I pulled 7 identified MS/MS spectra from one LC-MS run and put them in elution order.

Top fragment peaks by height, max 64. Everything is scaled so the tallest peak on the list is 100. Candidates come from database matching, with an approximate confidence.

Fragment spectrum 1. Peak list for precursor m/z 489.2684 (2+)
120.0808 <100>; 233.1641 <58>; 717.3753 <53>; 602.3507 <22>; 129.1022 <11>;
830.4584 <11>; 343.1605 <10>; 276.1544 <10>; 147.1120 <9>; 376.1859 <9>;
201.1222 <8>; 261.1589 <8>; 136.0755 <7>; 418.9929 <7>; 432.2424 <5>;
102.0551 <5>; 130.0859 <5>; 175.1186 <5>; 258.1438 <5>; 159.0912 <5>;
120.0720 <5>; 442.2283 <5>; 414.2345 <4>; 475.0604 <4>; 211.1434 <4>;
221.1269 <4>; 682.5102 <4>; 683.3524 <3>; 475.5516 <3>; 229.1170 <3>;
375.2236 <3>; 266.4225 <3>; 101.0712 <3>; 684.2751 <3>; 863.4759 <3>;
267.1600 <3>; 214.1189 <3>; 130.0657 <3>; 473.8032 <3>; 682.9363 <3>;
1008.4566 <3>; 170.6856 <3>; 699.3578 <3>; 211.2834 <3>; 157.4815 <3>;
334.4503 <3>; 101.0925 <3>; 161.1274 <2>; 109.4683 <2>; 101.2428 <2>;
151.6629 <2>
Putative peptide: FLDLGGVEK - 0.99
PTMs: none
Share of listed intensity explained: 77%
Order taken from the database: L4-G5
Peak labels:
* 102.0551 = imm E
* 120.0808 = imm F
* 129.1022 = y(1)-H2O
* 130.0859 = y(1)-NH3
* 147.1120 = y(1)
* 201.1222 = internal LD-CO
* 214.1189 = internal GGV
* 229.1170 = internal LD
* 233.1641 = a(2)
* 258.1438 = y(2)-H2O
* 261.1589 = b(2)
* 276.1544 = y(2)
* 343.1605 = internal DLGG
* 375.2236 = y(3)
* 376.1859 = b(3)
* 414.2345 = y(4)-H2O
* 432.2424 = y(4)
* 602.3507 = y(6)
* 699.3578 = y(7)-H2O
* 717.3753 = y(7)
* 830.4584 = y(8)

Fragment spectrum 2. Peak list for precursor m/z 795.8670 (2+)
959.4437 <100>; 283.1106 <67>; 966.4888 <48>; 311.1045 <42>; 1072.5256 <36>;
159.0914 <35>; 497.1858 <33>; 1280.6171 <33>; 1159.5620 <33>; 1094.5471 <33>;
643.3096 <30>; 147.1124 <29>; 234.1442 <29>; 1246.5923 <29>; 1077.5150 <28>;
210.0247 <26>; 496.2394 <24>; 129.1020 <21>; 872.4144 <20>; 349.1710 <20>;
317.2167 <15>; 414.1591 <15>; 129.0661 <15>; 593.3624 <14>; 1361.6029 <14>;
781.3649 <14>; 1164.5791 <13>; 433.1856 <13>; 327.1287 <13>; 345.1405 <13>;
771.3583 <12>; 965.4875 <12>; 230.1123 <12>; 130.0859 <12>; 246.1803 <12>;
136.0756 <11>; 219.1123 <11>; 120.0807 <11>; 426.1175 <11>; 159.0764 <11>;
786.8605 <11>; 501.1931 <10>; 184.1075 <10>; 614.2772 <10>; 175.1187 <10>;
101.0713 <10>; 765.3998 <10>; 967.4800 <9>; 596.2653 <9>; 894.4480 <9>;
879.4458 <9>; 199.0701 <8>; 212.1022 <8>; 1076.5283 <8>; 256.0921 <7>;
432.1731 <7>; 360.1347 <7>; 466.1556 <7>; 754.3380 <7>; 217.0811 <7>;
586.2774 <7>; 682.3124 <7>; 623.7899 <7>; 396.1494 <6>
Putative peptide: AGTDSSISTQFFDSK - 0.99
PTMs: none
Share of listed intensity explained: 50%
From protein: PLAT domain-containing protein (AXG93_163s1410, A0A176VC70)
Taxon: Marchantia polymorpha
Order taken from the database: A1-G2
Peak labels:
* 101.0713 = a(2)
* 120.0807 = imm F
* 129.0661 = b(2)
* 129.1020 = y(1)-H2O
* 130.0859 = y(1)-NH3
* 147.1124 = y(1)
* 159.0764 = internal GT
* 199.0701 = internal TD-H2O
* 212.1022 = b(3)-H2O
* 217.0811 = internal TD
* 230.1123 = b(3)
* 234.1442 = y(2)
* 327.1287 = b(4)-H2O
* 345.1405 = b(4)
* 349.1710 = y(3)
* 414.1591 = b(5)-H2O
* 432.1731 = b(5)
* 496.2394 = y(4)
* 501.1931 = b(6)-H2O
* 614.2772 = b(7)-H2O
* 623.7899 = y(11)^2+
* 643.3096 = y(5)
* 754.3380 = y(6)-NH3
* 771.3583 = y(6)
* 786.8605 = p-H2O^2+
* 872.4144 = y(7)
* 959.4437 = y(8)
* 1072.5256 = y(9)
* 1159.5620 = y(10)
* 1246.5923 = y(11)
* 1361.6029 = y(12)

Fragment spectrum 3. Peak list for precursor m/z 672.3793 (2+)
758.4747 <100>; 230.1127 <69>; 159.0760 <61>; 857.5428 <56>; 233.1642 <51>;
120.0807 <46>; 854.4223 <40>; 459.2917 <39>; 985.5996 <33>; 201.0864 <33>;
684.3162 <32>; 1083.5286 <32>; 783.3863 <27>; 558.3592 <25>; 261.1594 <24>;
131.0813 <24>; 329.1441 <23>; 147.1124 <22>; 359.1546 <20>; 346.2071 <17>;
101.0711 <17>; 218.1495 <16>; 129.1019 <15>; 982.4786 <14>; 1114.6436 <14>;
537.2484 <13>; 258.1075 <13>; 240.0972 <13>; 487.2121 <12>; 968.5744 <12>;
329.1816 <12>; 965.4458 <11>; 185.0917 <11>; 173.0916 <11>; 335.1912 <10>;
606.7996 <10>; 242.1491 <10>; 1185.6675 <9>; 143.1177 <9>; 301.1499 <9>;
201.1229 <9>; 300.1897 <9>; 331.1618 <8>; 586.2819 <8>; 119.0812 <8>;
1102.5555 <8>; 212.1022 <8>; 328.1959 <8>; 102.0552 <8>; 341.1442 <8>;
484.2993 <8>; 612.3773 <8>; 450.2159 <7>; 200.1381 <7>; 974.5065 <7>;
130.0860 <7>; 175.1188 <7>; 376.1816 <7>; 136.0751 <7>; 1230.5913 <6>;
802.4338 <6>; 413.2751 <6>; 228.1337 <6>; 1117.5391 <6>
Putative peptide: SAAEQVSLVLQAK - 0.99
PTMs: none
Share of listed intensity explained: 64%
From protein: Prefoldin subunit 5 (AXG93_215s1220, A0A176W183)
Taxon: Marchantia polymorpha
Order taken from the database: S1-A2, S7-L8
Peak labels:
* 101.0711 = imm Q
* 102.0552 = imm E
* 129.1019 = y(1)-H2O
* 130.0860 = y(1)-NH3
* 131.0813 = a(2)
* 147.1124 = y(1)
* 159.0760 = b(2)
* 173.0916 = internal AE-CO
* 200.1381 = y(2)-H2O
* 201.0864 = internal AE
* 201.1229 = y(2)-NH3
* 212.1022 = b(3)-H2O
* 218.1495 = y(2)
* 228.1337 = internal QV
* 230.1127 = b(3)
* 240.0972 = internal EQ-H2O
* 242.1491 = internal LQ
* 258.1075 = internal EQ
* 300.1897 = internal VSL
* 328.1959 = y(3)-H2O
* 329.1441 = internal AEQ
* 329.1816 = y(3)-NH3
* 331.1618 = a(4)
* 341.1442 = b(4)-H2O
* 346.2071 = y(3)
* 359.1546 = b(4)
* 413.2751 = internal SLVL
* 459.2917 = y(4)
* 484.2993 = y(9)-H2O^2+
* 487.2121 = b(5)
* 558.3592 = y(5)
* 586.2819 = b(6)
* 758.4747 = y(7)
* 857.5428 = y(8)
* 968.5744 = y(9)-NH3
* 985.5996 = y(9)
* 1114.6436 = y(10)
Likely interfering peptide: LFTQAVFSDTSK (2+), giving b(2) 261.1594, y(3) 335.1912, y(4) 450.2159, y(5) 537.2484, y(6) 684.3162, y(7) 783.3863, y(8) 854.4223, y(9) 982.4786, y(10) 1083.5286, y(11) 1230.5913

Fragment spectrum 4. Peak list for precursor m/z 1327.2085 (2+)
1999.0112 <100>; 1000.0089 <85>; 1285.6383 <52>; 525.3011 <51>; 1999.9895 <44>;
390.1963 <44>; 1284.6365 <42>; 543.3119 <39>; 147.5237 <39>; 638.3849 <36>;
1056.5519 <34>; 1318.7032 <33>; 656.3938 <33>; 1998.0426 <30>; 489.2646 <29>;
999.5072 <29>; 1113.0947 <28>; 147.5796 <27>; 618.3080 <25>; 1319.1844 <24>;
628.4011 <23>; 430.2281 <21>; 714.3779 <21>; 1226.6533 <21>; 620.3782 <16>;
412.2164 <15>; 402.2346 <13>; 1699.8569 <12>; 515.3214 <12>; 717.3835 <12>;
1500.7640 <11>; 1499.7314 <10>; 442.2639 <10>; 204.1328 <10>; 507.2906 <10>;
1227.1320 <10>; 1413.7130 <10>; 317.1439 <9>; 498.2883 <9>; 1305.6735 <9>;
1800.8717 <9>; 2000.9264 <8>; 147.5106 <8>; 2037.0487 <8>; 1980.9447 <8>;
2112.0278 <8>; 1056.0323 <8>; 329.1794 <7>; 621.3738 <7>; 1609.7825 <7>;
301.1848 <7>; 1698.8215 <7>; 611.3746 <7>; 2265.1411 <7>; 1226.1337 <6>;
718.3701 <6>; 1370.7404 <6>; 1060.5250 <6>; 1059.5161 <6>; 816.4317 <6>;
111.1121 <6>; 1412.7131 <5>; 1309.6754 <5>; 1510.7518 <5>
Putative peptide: TTGGILLPTTAQSKPQGGEVVEVGEGK - 0.99
PTMs: none
Share of listed intensity explained: 41%
From protein: 20 kDa chaperonin, chloroplastic (AXG93_1040s1240, A0A176VF36)
Taxon: Marchantia polymorpha
Order taken from the database: T1-G4, P8-S13, P15-Q16, G17-E19, G24-E25, G26-K27
Peak labels:
* 204.1328 = y(2)
* 317.1439 = b(4)
* 329.1794 = internal TGGI
* 390.1963 = y(4)
* 402.2346 = a(5)
* 412.2164 = b(5)-H2O
* 430.2281 = b(5)
* 489.2646 = y(5)
* 525.3011 = b(6)-H2O
* 543.3119 = b(6)
* 618.3080 = y(6)
* 628.4011 = a(7)
* 638.3849 = b(7)-H2O
* 656.3938 = b(7)
* 717.3835 = y(7)
* 816.4317 = y(8)
* 999.5072 = y(20)^2+
* 1059.5161 = y(11)
* 1060.5250 = y(11) isotope
* 1284.6365 = y(13)
* 1285.6383 = y(13) isotope
* 1412.7131 = y(14)

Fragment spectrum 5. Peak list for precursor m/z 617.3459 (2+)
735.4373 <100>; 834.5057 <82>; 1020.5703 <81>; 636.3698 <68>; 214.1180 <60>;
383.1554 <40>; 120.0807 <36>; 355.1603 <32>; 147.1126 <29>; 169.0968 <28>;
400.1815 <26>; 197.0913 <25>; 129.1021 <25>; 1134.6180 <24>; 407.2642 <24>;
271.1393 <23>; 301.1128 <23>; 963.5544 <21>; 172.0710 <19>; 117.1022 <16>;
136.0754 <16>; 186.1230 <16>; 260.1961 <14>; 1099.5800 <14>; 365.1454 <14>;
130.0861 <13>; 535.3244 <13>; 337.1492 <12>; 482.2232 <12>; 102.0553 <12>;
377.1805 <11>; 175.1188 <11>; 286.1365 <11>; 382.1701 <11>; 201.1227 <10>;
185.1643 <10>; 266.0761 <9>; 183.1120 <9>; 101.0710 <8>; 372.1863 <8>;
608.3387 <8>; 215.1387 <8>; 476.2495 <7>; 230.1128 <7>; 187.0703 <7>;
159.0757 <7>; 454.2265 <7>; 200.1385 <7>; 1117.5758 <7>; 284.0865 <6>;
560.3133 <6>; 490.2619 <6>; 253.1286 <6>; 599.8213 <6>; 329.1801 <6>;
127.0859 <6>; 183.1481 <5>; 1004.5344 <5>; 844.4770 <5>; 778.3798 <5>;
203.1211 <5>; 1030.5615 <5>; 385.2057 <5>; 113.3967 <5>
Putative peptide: VNGEVVTQFLK - 0.99
PTMs: none
Share of listed intensity explained: 79%
From protein: Pro-apoptotic serine protease NMA111 (Mp_7g12640, A0AAF6BYU9)
Taxon: Marchantia polymorpha
Order taken from the database: none
Peak labels:
* 101.0710 = imm Q
* 102.0553 = imm E
* 120.0807 = imm F
* 129.1021 = y(1)-H2O
* 130.0861 = y(1)-NH3
* 147.1126 = y(1)
* 159.0757 = internal GE-CO
* 172.0710 = internal NG
* 183.1120 = internal VT-H2O
* 186.1230 = a(2)
* 187.0703 = internal GE
* 197.0913 = b(2)-NH3
* 201.1227 = internal VT
* 214.1180 = b(2)
* 230.1128 = internal TQ
* 253.1286 = b(3)-H2O
* 260.1961 = y(2)
* 271.1393 = b(3)
* 286.1365 = internal GEV
* 301.1128 = internal NGE
* 329.1801 = internal VTQ
* 372.1863 = a(4)
* 377.1805 = internal TQF
* 382.1701 = b(4)-H2O
* 383.1554 = b(4)-NH3
* 385.2057 = internal GEVV
* 400.1815 = b(4)
* 407.2642 = y(3)
* 476.2495 = internal VTQF
* 482.2232 = b(5)-NH3
* 490.2619 = internal TQFL
* 535.3244 = y(4)
* 608.3387 = p-H2O^2+
* 636.3698 = y(5)
* 735.4373 = y(6)
* 834.5057 = y(7)
* 963.5544 = y(8)
* 1020.5703 = y(9)
* 1117.5758 = y(10)-NH3
* 1134.6180 = y(10)

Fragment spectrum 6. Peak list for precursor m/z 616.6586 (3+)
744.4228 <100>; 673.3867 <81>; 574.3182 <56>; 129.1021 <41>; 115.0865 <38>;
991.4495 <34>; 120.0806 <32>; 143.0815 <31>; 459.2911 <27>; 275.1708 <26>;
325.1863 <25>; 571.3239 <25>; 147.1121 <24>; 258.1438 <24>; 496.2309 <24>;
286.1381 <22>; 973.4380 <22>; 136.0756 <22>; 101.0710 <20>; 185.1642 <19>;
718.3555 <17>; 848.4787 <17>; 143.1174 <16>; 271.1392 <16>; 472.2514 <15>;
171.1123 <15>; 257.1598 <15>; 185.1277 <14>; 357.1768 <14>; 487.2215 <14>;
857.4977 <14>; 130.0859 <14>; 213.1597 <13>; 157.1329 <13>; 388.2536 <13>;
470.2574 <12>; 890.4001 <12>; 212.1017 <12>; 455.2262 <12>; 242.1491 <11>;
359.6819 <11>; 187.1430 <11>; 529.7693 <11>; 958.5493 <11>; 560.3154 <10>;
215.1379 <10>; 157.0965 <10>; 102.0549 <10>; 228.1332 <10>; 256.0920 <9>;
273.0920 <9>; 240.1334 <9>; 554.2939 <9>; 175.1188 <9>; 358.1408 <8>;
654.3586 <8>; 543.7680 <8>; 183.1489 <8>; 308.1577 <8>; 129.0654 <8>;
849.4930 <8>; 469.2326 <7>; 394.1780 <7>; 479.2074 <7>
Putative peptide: NPIFVM(ox)GDTLAVDALQK - 0.99
PTMs: oxidation on M6
Share of listed intensity explained: 70%
Order taken from the database: N1-P2, G7-D8
Peak labels:
* 101.0710 = imm Q
* 120.0806 = imm F
* 129.1021 = y(1)-H2O
* 130.0859 = y(1)-NH3
* 143.1174 = internal AV-CO
* 147.1121 = y(1)
* 157.1329 = internal LA-CO
* 171.1123 = internal AV
* 185.1277 = internal LA
* 187.1430 = internal TL-CO
* 212.1017 = b(2)
* 215.1379 = internal TL
* 242.1491 = internal LQ
* 257.1598 = y(2)-H2O
* 258.1438 = y(2)-NH3
* 275.1708 = y(2)
* 286.1381 = internal AVD
* 308.1577 = b(3)-NH3
* 325.1863 = b(3)
* 357.1768 = internal AVDA
* 388.2536 = y(3)
* 394.1780 = internal FVM(ox)
* 455.2262 = b(4)-NH3
* 459.2911 = y(4)
* 472.2514 = b(4)
* 554.2939 = b(5)-NH3
* 571.3239 = b(5)
* 574.3182 = y(5)
* 654.3586 = b(6)-CH4SO
* 673.3867 = y(6)
* 718.3555 = b(6)
* 744.4228 = y(7)
* 857.4977 = y(8)
* 890.4001 = b(8)
* 958.5493 = y(9)
* 973.4380 = b(9)-H2O
* 991.4495 = b(9)

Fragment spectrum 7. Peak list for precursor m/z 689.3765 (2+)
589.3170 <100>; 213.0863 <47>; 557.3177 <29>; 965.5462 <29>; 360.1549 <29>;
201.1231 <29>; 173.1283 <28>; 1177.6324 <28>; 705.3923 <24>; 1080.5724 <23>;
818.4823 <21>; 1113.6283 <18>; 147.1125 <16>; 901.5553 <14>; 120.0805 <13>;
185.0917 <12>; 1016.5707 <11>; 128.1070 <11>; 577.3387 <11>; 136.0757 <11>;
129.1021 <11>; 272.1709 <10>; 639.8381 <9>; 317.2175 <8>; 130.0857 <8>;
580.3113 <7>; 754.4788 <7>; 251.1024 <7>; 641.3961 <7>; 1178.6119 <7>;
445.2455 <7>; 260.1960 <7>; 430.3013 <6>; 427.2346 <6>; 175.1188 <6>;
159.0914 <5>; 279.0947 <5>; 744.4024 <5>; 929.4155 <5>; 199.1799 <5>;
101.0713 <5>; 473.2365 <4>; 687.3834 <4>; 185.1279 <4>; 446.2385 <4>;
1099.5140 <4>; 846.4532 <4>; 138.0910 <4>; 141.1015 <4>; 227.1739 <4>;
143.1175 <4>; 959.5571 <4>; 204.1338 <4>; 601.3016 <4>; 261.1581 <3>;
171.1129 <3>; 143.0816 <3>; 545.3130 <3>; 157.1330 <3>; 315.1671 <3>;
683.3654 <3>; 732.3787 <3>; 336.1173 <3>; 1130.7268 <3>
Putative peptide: VTPDFIQM(ox)LGLK - 0.99
PTMs: oxidation on M8
Share of listed intensity explained: 77%
Order taken from the database: none
Peak labels:
* 101.0713 = imm Q
* 120.0805 = imm F
* 129.1021 = y(1)-H2O
* 130.0857 = y(1)-NH3
* 143.1175 = internal LG-CO
* 147.1125 = y(1)
* 171.1129 = internal LG
* 173.1283 = a(2)
* 185.0917 = internal PD-CO
* 201.1231 = b(2)
* 213.0863 = internal PD
* 260.1960 = y(2)
* 261.1581 = internal FI
* 317.2175 = y(3)
* 360.1549 = internal PDF
* 430.3013 = y(4)
* 473.2365 = internal PDFI
* 557.3177 = y(10)-CH4SO^2+
* 577.3387 = y(5)
* 580.3113 = y(10)-H2O^2+
* 589.3170 = y(10)^2+
* 639.8381 = y(11)^2+
* 641.3961 = y(6)-CH4SO
* 705.3923 = y(6)
* 754.4788 = y(7)-CH4SO
* 818.4823 = y(7)
* 965.5462 = y(8)
* 1016.5707 = y(9)-CH4SO
* 1080.5724 = y(9)
* 1113.6283 = y(10)-CH4SO
* 1177.6324 = y(10)

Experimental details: The material is from Marchantia polymorpha. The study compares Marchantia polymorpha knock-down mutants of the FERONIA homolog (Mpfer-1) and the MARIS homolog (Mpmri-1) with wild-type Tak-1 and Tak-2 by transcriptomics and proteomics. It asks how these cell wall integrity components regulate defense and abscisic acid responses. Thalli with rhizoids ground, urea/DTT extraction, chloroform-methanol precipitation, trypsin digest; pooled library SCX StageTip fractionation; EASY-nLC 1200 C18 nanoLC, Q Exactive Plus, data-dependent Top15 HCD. The sample: run type: fraction series; material: thallus with rhizoids; pooled conditions: Tak-1, Tak-2, Mpfer-1, Mpmri-1; extract: strong cation exchange fractionation; fraction: SCX fraction 6. Digestion of the proteins employed trypsin. Instrument: Q Exactive Plus (fragmentation by HCD).